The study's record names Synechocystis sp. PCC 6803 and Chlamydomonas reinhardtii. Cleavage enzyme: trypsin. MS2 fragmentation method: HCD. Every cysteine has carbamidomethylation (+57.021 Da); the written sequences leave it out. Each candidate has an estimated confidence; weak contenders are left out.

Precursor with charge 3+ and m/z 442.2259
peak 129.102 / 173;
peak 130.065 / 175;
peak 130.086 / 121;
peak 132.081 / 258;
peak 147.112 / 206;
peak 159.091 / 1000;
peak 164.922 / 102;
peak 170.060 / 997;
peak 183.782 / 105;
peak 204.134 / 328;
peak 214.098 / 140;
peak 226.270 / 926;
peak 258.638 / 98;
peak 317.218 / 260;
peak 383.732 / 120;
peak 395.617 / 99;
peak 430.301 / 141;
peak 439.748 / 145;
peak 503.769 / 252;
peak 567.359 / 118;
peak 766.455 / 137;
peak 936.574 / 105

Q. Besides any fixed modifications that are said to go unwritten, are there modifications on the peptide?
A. No, none to report.

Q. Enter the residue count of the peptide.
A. 11 residues in total.

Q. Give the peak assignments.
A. 147.112 [y_1 +K]; 204.134 [y_2 +G]; 317.218 [y_3 +L]; 430.301 [y_4 +L]; 567.359 [y_5 +H]; 766.455 [y_7 +AQ]; 383.732 [y_7 2+]; 129.102 [y_1-H2O]; 130.086 [y_1-NH3]; 503.769 [y_9-H2O 2+]; 159.091 [imm W]

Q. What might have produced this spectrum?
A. WNEEAQHLLGK
Certainty: very strong, 99%